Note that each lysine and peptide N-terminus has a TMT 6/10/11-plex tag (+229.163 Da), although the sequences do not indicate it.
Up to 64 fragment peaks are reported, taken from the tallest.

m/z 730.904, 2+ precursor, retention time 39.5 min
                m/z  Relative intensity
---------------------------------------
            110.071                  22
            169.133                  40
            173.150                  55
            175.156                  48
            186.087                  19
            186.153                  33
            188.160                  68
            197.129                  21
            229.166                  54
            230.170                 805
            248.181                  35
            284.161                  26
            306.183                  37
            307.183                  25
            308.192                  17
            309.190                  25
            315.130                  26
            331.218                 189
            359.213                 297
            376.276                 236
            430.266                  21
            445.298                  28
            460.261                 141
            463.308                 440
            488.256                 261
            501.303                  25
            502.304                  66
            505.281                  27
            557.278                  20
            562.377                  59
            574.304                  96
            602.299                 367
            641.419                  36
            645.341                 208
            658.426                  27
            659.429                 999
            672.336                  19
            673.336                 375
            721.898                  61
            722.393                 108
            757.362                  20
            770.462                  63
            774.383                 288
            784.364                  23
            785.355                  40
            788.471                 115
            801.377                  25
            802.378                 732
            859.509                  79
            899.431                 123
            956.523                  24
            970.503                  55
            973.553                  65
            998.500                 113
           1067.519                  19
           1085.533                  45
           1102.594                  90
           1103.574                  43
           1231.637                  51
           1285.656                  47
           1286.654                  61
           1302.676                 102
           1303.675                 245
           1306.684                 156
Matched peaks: 376.276 y1 +K; 463.308 y2 +S; 562.377 y3 +V; 659.429 y4 +P; 788.471 y5 +E; 859.509 y6 +A; 973.553 y7 +N; 1102.594 y8 +E; 359.213 b1 +E; 488.256 b2 +E; 602.299 b3 +N; 673.336 b4 +A; 802.378 b5 +E; 899.431 b6 +P; 998.500 b7 +V; 1085.533 b8 +S; 445.298 y2-H2O; 641.419 y4-H2O; 770.462 y5-H2O; 956.523 y7-NH3; 784.364 b5-H2O; 785.355 b5-NH3; 1067.519 b8-H2O; 331.218 a1; 460.261 a2; 574.304 a3; 645.341 a4; 774.383 a5; 970.503 a7; 721.898 precursor-H2O 2+; 722.393 precursor-NH3 2+; 169.133 int. PV-CO; 186.087 int. NA; 197.129 int. PV; 284.161 int. PVS; 315.130 int. ENA; 230.170 intact tag
Top candidate: EENAEPVSK
Chance of being right: 0.99
PTMs: only the fixed ones
Elemental formula: C57[13C]8H107N13[15N]2O22
Theoretical neutral mass: 1459.7924 Da
Intensity explained: 83%
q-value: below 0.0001
Protein: FAS-associated factor 1 (FAF1, Q9UNN5)
Protein's organism: Homo sapiens
Precursor neutral mass: 1459.793 Da
Order not fixed by the main ion series: none

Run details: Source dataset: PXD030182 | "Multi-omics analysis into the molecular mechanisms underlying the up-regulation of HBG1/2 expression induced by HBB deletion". organism=Homo sapiens. The study asks how homozygous knockout of HBB in the human erythroid progenitor cell line HUDEP2 leads to up-regulation of HBG1/2 (fetal globin). Wild-type and HBB-knockout cells (three biological replicates each) were compared by ATAC-seq, RNA-seq, TMT-labelled proteomics and TiO2-enriched phosphoproteomics. Recorded for this sample: strain: HUDEP2; material: cells; mixed conditions: wild type and HBB knockout. Digestion of the proteins employed trypsin. Measured on LTQ Orbitrap (HCD).